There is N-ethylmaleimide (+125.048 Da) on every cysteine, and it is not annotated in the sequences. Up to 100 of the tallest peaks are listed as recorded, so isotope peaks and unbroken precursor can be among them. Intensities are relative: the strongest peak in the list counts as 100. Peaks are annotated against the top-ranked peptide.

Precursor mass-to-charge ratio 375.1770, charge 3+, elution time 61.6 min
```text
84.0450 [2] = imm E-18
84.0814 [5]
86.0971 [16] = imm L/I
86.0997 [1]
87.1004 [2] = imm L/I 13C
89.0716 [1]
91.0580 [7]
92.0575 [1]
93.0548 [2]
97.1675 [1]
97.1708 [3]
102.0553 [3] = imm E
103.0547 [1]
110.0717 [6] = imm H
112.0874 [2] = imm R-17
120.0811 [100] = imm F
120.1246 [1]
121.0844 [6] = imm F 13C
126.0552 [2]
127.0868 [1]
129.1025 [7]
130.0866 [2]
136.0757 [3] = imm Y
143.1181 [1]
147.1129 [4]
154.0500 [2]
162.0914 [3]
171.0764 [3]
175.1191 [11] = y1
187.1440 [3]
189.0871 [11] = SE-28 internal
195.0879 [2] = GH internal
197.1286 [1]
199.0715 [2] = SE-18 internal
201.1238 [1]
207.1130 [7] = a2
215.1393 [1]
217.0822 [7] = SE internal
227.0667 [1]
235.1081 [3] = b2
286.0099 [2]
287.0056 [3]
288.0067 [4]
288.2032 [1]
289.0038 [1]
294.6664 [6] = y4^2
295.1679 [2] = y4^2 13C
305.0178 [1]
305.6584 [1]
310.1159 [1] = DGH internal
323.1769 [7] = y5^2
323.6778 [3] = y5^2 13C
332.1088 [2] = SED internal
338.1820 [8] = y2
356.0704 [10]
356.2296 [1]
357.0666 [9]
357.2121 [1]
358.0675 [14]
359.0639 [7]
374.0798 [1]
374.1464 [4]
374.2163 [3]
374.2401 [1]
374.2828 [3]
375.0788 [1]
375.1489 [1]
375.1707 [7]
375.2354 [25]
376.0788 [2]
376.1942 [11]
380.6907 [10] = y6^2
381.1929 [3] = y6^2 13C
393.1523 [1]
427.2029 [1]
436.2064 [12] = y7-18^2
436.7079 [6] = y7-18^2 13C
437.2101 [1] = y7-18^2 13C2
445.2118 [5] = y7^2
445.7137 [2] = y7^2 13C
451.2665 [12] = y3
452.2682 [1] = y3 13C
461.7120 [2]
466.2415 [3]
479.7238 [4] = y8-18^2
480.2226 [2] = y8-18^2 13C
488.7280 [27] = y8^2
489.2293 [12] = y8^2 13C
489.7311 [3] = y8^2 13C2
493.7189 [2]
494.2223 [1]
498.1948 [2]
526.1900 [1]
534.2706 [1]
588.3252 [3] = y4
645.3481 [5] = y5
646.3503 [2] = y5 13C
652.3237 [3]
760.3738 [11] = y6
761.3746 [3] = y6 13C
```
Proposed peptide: FSEDGHLYR (prob. 99%)
Modified residues: none | Calculated monoisotopic mass: 1122.5094 Da | Error: -0.2 ppm | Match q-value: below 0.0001 | Protein's organism: Drosophila melanogaster | Residues the ladder does not order: none

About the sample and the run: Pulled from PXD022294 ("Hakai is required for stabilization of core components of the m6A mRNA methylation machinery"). This one is from Drosophila melanogaster. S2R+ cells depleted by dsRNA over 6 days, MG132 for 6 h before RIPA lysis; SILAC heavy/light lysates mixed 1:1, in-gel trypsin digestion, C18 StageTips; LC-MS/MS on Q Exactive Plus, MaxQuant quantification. Sample conditions: strain: S2R+; material: cells; genotype: control knockdown (lacZ dsRNA). Enzyme: trypsin. These are HCD spectra acquired on Q Exactive Plus.